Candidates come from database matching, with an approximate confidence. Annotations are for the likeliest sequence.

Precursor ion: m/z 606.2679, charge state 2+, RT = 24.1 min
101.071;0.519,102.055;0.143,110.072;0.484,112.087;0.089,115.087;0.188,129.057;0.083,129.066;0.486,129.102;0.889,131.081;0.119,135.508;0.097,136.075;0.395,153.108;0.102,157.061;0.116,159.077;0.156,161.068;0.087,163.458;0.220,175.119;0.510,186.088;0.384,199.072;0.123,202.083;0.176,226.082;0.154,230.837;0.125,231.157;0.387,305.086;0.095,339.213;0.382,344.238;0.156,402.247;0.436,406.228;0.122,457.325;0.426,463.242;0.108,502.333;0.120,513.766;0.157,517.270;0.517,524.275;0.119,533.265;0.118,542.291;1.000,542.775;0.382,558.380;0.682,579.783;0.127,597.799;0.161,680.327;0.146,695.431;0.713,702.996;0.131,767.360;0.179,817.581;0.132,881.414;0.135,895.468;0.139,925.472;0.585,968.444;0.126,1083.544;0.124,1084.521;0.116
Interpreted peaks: 175.12 = y1, 402.25 = y3, 517.27 = y4, 680.33 = y5, 767.36 = y6, 881.41 = y7, 968.44 = y8, 226.08 = b2-H2O, 102.06 = a1, 112.09 = imm(R-NH3), 136.08 = imm(Y)
Peptide: ENSNSYDLNR
Assignment confidence: 99%
Close rivals: n/a
PTMs: none
Chemical formula: C48H74N16O21
Precursor mass error: -0.2 ppm
Matched intensity: 21%
Bond coverage: 7 of 9
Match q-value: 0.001
Neutral mass: 1210.521 Da
Residues the ladder does not order: E1-N2, L8-N9

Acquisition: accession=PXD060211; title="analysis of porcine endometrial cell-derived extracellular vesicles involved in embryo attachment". Taxonomy: Sus scrofa domesticus. Sample conditions: strain: primary endometrial cells; material: extracellular vesicles from cell culture medium; medium: DMEM without fetal bovine serum. The digestion used trypsin. The peptides were measured on Q Exactive.